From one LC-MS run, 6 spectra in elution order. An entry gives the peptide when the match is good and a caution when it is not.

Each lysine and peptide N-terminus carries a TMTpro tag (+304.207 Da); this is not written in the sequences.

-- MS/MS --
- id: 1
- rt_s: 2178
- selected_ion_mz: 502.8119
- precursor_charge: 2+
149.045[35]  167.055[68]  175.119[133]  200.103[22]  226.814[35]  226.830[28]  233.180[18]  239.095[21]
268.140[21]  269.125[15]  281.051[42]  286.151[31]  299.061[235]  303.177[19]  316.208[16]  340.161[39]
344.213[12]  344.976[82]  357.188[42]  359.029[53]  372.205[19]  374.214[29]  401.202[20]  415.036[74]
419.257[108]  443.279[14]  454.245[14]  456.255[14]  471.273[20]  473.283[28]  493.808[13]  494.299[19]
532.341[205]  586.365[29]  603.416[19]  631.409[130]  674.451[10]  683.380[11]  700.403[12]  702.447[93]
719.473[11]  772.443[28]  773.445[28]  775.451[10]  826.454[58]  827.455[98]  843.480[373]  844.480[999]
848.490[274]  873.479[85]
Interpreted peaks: none made
Hits: not identified
Observed mass: 1003.609 Da

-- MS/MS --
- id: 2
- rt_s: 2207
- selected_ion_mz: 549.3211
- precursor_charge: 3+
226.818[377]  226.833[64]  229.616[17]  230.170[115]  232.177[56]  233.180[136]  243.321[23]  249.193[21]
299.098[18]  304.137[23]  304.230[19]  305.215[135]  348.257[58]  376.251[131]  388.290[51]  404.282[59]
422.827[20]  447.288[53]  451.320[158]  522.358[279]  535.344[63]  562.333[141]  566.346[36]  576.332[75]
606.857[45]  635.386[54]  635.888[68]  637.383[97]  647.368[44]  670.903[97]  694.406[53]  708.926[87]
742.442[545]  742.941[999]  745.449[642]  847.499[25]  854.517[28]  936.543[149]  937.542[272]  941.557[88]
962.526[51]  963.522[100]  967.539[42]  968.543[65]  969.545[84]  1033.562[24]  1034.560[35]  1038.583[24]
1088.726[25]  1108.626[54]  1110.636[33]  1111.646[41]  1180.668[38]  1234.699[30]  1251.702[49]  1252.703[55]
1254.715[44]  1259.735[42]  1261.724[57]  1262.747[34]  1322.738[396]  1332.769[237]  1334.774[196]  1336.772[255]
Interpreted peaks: none made
Hits: no confident match
Observed mass: 1644.941 Da

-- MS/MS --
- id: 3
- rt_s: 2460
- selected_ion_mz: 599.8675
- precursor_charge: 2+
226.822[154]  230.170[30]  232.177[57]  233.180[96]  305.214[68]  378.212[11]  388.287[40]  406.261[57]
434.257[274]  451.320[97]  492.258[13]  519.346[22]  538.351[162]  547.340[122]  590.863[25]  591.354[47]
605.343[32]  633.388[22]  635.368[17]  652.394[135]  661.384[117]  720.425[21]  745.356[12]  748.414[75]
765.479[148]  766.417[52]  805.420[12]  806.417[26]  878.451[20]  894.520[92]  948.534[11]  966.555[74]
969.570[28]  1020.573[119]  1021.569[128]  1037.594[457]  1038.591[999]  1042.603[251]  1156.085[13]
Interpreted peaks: none made
Hits: none found
Observed mass: 1197.720 Da

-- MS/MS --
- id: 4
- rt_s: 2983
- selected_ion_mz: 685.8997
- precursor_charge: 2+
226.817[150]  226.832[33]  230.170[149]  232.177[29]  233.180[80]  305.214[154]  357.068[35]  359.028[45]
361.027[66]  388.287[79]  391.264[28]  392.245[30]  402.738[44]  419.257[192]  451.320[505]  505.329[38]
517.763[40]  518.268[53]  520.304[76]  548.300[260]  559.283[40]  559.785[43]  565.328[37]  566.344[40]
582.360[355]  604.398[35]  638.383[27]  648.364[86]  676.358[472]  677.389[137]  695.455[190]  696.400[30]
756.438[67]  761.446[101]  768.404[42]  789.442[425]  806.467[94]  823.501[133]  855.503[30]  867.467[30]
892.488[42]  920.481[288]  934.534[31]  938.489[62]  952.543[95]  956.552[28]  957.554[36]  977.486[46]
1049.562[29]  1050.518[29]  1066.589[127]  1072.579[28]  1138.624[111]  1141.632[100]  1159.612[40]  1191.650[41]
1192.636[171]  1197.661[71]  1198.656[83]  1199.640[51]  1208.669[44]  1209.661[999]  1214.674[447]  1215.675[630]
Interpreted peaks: none made
Hits: not identified
Observed mass: 1369.785 Da

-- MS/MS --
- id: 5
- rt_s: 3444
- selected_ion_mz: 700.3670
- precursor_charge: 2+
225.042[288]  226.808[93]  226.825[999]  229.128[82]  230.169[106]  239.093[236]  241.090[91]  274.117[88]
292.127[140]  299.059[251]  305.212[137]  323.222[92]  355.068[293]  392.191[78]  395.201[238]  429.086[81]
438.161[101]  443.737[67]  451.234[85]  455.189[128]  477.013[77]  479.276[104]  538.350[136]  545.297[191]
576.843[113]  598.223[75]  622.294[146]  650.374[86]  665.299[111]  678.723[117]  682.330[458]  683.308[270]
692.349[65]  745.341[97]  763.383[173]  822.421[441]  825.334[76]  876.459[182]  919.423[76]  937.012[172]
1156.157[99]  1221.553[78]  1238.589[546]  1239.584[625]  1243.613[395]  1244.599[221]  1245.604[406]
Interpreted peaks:
y6 822.421
b6 876.459
b5 763.383
cleaved tag 305.212
b4 692.349
Hits:
  GTDNALWYR, 0.30
  GTDNAIWYR, 0.30
Observed mass: 1398.719 Da

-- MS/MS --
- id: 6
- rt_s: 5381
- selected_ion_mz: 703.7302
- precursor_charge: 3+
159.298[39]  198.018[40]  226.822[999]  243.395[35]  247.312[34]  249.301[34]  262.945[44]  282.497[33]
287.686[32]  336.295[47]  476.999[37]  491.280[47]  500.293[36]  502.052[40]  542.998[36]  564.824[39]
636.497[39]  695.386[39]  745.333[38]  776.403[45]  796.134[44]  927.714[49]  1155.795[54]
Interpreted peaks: none made
Hits: none found
Observed mass: 2108.169 Da

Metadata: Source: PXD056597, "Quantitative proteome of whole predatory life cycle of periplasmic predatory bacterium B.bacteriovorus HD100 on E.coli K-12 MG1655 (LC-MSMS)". organism=Bdellovibrio bacteriovorus HD100. Sample details: strain: HD100 and K-12 MG1655; material: cell pellet; genotype: wild type; medium: Ca/HEPES buffer. Digestion of the proteins employed trypsin. MS used: Orbitrap Fusion Lumos.